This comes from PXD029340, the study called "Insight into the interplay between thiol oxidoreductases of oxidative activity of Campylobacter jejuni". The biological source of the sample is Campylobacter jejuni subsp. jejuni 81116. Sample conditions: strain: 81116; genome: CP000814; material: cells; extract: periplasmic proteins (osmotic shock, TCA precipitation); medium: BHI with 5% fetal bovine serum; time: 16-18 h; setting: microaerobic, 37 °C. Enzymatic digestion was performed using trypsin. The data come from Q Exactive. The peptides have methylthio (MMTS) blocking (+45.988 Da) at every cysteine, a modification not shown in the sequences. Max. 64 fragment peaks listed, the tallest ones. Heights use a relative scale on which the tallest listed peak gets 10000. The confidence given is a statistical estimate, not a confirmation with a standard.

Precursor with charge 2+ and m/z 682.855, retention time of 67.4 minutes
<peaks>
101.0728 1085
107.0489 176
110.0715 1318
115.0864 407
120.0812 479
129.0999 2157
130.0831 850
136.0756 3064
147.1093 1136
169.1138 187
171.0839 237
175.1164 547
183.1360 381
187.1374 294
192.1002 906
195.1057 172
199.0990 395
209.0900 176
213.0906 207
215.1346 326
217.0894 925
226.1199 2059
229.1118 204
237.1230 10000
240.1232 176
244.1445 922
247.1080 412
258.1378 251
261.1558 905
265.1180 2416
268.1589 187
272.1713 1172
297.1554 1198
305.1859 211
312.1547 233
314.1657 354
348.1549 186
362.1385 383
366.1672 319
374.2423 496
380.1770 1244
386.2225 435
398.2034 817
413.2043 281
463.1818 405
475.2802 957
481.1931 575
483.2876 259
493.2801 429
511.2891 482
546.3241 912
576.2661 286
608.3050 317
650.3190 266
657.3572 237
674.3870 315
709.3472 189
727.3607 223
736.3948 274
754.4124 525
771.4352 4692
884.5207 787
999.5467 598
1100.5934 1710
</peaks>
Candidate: TYTDLPQATLNK, probability 0.99
Mods: none
Matched intensity: 62%
Bond coverage: 8 of 11
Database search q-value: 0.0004
Protein's organism: Campylobacter jejuni
Measured neutral mass: 1363.695 Da
Order not fixed by the main ion series: T1-Y2, A8-T9, N11-K12
Peaks accounted for: imm. Y (136.0756), int(PQ) (226.1199), a2 (237.1230), b2-H2O (247.1080), y2 (261.1558), b2 (265.1180), int(PQA) (297.1554), b3-H2O (348.1549), b3 (366.1672), y3 (374.2423), y7++ (386.2225), int(PQAT) (398.2034), b4-H2O (463.1818), b4 (481.1931), int(PQATL) (511.2891), y5 (546.3241), b5-H2O (576.2661), y6-NH3 (657.3572), y6 (674.3870), y7-NH3 (754.4124), y7 (771.4352), y8 (884.5207), y9 (999.5467), y10 (1100.5934)